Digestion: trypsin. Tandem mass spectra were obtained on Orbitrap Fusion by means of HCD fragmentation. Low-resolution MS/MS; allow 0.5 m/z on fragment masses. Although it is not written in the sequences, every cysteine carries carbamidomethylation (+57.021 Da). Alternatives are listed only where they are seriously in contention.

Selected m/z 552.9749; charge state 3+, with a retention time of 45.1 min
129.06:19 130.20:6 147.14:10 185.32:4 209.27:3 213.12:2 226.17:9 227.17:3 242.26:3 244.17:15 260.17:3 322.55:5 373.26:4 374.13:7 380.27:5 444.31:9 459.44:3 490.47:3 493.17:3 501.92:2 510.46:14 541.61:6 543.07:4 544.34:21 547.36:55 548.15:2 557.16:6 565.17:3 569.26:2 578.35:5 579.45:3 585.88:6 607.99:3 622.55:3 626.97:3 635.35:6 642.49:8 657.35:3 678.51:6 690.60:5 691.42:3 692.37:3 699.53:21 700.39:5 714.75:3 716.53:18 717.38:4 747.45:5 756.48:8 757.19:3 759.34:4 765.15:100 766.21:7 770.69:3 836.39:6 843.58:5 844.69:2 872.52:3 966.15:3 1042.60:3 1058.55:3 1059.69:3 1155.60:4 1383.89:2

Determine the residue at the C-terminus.
K (lysine).

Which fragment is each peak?
147.14 [y1], 260.17 [y2], 374.13 [y3], 244.17 [y4^2+], 544.34 [y5], 770.69 [y7], 622.55 [y11^2+], 716.53 [y13^2+], 765.15 [y14^2+], 510.46 [y14^3+], 226.17 [b2], 444.31 [b8^2+], 585.88 [b11^2+], 642.49 [b12^2+], 699.53 [b13^2+], 129.06 [y1-H2O], 547.36 [p-H2O^3+]

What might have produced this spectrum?
KPGMSRDDLIGINLK, near certain